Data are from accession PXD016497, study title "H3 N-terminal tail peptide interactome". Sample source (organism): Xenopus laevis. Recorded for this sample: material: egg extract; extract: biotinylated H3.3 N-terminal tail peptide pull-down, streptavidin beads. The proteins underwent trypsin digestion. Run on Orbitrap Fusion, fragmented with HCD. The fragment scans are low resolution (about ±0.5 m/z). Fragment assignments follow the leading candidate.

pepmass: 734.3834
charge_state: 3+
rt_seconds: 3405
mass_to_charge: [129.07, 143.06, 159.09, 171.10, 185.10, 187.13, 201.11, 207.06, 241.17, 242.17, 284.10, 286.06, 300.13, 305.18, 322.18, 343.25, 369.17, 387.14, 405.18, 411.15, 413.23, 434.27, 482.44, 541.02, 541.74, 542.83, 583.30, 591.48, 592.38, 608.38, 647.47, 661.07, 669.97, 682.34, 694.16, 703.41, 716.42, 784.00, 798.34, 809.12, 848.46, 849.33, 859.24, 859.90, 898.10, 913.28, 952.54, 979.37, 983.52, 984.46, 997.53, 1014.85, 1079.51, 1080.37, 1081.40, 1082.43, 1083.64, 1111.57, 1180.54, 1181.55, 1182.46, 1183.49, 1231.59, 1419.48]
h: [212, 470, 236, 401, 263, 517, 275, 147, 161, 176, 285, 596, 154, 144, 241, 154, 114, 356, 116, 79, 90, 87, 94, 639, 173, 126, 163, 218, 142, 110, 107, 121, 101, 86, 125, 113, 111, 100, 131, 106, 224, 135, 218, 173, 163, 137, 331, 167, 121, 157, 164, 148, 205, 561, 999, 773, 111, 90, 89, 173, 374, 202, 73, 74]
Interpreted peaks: 482.44 [y4], 583.30 [y5], 682.34 [y6], 694.16 [y12++], 809.12 [y14++], 859.24 [y15++], 952.54 [y16++], 185.10 [b2], 159.09 [Imm-W]
Possible sequences:
  IAIWTTEFENKDAVTHIGR: 90%
Molecular formula: C99H153N27O30 | Precursor mass error: +0.3 ppm | Explained intensity: 12% | Backbone bonds with an ion: 8 of 18 | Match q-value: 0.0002 | Order not fixed by the main ion series: I1-A2, T6-E7, F8-A13, H16-R19